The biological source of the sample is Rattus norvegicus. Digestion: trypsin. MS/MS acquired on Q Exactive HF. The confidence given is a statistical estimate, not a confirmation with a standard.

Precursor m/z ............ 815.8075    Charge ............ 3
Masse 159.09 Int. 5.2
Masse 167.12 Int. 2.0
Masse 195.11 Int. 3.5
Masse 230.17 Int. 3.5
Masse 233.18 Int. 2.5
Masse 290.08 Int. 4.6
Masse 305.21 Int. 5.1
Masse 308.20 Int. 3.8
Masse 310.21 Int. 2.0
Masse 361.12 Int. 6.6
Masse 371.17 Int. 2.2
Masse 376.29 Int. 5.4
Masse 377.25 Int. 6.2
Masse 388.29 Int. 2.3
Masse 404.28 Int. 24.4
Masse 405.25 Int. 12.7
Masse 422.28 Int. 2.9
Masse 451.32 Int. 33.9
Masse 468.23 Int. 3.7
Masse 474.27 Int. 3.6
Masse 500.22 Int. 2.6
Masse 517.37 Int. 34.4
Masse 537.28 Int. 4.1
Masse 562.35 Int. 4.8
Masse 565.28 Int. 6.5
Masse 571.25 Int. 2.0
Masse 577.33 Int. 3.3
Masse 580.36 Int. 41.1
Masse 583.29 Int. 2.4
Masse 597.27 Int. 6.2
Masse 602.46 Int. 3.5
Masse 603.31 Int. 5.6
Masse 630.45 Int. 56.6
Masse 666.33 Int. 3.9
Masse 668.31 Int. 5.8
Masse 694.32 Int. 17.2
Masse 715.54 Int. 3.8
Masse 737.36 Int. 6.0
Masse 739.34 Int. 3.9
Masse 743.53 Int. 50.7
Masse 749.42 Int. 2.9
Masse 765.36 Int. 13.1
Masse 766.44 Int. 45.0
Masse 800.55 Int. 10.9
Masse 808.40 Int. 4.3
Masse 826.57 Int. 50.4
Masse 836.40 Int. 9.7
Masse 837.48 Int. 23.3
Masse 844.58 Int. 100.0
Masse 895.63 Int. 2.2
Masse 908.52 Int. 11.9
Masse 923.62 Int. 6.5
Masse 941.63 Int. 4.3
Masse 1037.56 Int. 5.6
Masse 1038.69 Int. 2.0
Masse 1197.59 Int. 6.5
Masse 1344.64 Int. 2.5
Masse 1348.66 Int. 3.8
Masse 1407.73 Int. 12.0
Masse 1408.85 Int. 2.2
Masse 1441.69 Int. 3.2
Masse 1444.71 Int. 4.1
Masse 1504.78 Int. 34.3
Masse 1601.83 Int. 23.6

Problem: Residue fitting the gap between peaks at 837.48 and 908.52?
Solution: The gap amounts to 71.04; the matching residue is alanine (A) at residue mass 71.04.

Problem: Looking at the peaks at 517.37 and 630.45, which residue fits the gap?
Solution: Difference 113.08, in line with leucine or isoleucine (L/I) (residue mass 113.08).

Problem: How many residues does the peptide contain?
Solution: A total of 16 residues.

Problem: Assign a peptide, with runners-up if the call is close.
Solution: {"(+304.21)-VILITPPPLC(+57.02)EAAWEK(+304.21)": "near certain, 99%"}

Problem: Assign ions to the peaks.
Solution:
m/z 844.58: b5
m/z 630.45: b3
m/z 743.53: b4
m/z 826.57: b5-H2O
m/z 766.44: y3
m/z 580.36: y2
m/z 517.37: b2
m/z 1504.78: y10
m/z 451.32: y1
m/z 404.28: b1
m/z 1601.83: y11
m/z 837.48: y4
m/z 694.32: int(PPPLC(+57.02)E)
m/z 405.25: int(PPPL)
m/z 1407.73: y9
m/z 908.52: y5
m/z 361.12: int(C(+57.02)EA)
m/z 923.62: b6-H2O
m/z 565.28: int(PPPLC(+57.02))
m/z 1197.59: y7
m/z 597.27: int(PPLC(+57.02)E)
m/z 668.31: int(PPLC(+57.02)EA)
m/z 1037.56: y6
m/z 376.29: a1
m/z 159.09: Imm-W
m/z 305.21: intact tag
m/z 562.35: y2-H2O
m/z 290.08: int(C(+57.02)E)
m/z 941.63: b6
m/z 715.54: a4
m/z 308.20: int(PPL)
m/z 468.23: int(PPLC(+57.02))
m/z 195.11: int(PP)
m/z 602.46: a3
m/z 749.42: y3-NH3
m/z 500.22: int(PLC(+57.02)E)
m/z 371.17: int(PLC(+57.02))
m/z 1408.85: b10
m/z 1038.69: b7
m/z 167.12: int(PP-CO)
m/z 571.25: int(PLC(+57.02)EA)

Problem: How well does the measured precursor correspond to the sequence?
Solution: From the calculated m/z, 815.8072, an error of +0.3 ppm follows.